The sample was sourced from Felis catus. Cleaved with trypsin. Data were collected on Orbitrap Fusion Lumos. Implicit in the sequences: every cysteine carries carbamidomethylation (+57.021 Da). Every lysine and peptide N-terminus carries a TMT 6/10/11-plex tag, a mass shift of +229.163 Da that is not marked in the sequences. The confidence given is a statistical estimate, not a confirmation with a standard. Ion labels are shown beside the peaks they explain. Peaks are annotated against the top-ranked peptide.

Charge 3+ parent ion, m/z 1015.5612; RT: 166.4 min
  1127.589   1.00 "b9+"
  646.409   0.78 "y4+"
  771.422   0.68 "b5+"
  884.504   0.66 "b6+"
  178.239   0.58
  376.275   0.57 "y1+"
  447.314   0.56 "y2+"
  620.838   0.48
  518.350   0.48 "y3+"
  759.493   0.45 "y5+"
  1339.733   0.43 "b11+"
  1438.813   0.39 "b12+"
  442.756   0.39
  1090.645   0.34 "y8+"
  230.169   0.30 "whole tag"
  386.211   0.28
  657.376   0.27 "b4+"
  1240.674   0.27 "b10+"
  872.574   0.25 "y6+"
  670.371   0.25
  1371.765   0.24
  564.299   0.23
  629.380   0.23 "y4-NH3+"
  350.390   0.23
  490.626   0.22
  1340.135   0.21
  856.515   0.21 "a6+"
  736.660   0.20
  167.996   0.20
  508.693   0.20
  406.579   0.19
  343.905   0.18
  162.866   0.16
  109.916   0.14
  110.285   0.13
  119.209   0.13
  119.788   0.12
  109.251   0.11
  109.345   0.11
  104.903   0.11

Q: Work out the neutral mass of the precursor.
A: Take the m/z, subtract 1.00728, multiply what remains by 3, and you get 3043.662 Da.

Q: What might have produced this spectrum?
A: AEVQNLGGELVVSGVDSAMSLIQAAK - secure

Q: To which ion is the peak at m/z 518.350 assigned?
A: The ion at m/z 518.350 is y3+, corresponding to the last 3 residues (AAK), charge 1+.